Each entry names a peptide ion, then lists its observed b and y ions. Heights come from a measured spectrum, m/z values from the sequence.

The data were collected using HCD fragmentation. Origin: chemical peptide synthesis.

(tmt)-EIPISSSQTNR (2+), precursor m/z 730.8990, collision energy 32
175.119|80 [y1]
289.162|20 [y2]
359.213|500 [b1]
390.210|10 [y3]
472.297|440 [b2]
495.254|10 [y9^2]
569.350|20 [b3]
605.300|20 [y5]
682.434|110 [b4]
692.332|30 [y6]
769.466|70 [b5]
779.364|100 [y7]
856.498|40 [b6]
892.448|40 [y8]
943.530|50 [b7]
989.501|1000 [y9]
1071.588|40 [b8]
1102.585|210 [y10]
1172.636|20 [b9]
1286.679|70 [b10]

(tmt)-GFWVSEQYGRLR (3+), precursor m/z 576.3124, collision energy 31
175.119|640 [y1]
287.192|80 [b1]
288.203|120 [y2]
332.698|80 [y5^2]
396.727|800 [y6^2]
434.260|280 [b2]
461.249|80 [y7^2]
501.326|120 [y4]
504.765|160 [y8^2]
554.299|80 [y9^2]
620.339|1000 [b3]
664.389|160 [y5]
719.408|560 [b4]
720.367|480 [b10^2]
720.873|440 [y11^2]
776.909|320 [b11^2]
792.448|120 [y6]
806.440|280 [b5]
921.490|40 [y7]
935.482|400 [b6]
1008.522|120 [y8]
1063.541|120 [b7]

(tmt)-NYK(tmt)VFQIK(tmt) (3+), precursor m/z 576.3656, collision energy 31
344.213|270 [b1]
376.276|660 [y1]
432.771|570 [b3^2]
482.305|1000 [b4^2]
489.360|530 [y2]
507.276|120 [b2]
555.839|880 [b5^2]
610.910|280 [y6^2]
617.418|540 [y3]
619.869|970 [b6^2]
676.411|430 [b7^2]
692.442|420 [y7^2]
764.487|680 [y4]
863.555|270 [y5]
963.603|80 [b4]
1110.671|60 [b5]
1238.730|50 [b6]

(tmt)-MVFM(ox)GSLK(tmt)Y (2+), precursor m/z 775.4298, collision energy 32
361.211|1000 [b1]
460.279|950 [b2]
539.339|370 [y2]
607.348|560 [b3]
652.423|220 [y3]
684.893|460 [b8^2]
739.455|190 [y4]
754.383|170 [b4]
796.477|670 [y5]
811.404|40 [b5]
898.436|60 [b6]
943.512|140 [y6]
1090.580|270 [y7]
1189.649|140 [y8]

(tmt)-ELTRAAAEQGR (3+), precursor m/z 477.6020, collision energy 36
175.119|526 [y1]
232.140|158 [y2]
359.213|368 [b1]
360.199|790 [y3]
365.226|684 [b4^2]
400.745|105 [b5^2]
429.731|53 [y8^2]
436.264|158 [b6^2]
471.782|474 [b7^2]
472.297|631 [b2]
480.254|105 [y9^2]
489.242|421 [y4]
536.303|1000 [b8^2]
536.797|895 [y10^2]
560.279|579 [y5]
573.345|158 [b3]
600.333|316 [b9^2]
628.843|368 [b10^2]
631.316|368 [y6]
702.353|421 [y7]

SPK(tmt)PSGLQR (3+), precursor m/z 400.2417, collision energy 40
175.119|940 [y1]
185.092|470 [b2]
271.679|210 [b3^2]
303.178|110 [y2]
329.188|170 [y6^2]
416.262|70 [y3]
473.283|420 [y4]
507.816|360 [y7^2]
542.350|180 [b3]
556.343|40 [y8^2]
560.315|1000 [y5]
657.368|910 [y6]

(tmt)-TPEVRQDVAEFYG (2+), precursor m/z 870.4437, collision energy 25
239.103|110 [y2]
331.218|670 [b1]
386.171|60 [y3]
470.774|50 [b6^2]
528.288|510 [b7^2]
557.313|300 [b3]
577.822|190 [b8^2]
613.341|100 [b9^2]
656.382|40 [b4]
677.862|660 [b10^2]
685.319|40 [y6]
751.396|1000 [b11^2]
812.483|30 [b5]
832.928|1000 [b12^2]
1055.568|50 [b7]
1154.637|30 [b8]
1183.574|160 [y10]
1225.674|30 [b9]
1354.716|60 [b10]
1409.670|260 [y12]

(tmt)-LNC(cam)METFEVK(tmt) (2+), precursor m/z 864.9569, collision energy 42
343.254|850 [b1]
376.276|1000 [y1]
457.297|490 [b2]
475.344|500 [y2]
604.387|190 [y3]
617.328|450 [b3]
748.368|190 [b4]
751.455|140 [y4]
852.503|120 [y5]
877.411|380 [b5]
978.459|200 [b6]
981.545|50 [y6]
1112.586|20 [y7]
1125.527|80 [b7]
1254.570|110 [b8]
1272.617|20 [y8]
1353.638|10 [b9]
1386.660|10 [y9]

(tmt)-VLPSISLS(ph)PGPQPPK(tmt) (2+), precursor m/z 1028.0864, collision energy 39
329.239|530 [b1]
376.276|430 [y1]
442.323|590 [b2]
473.328|190 [y2]
570.381|1000 [y3]
626.407|120 [b4]
698.440|10 [y4]
739.492|150 [b5]
795.493|100 [y5]
826.524|110 [b6]
852.514|70 [y6]
939.608|50 [b7]
949.567|260 [y7]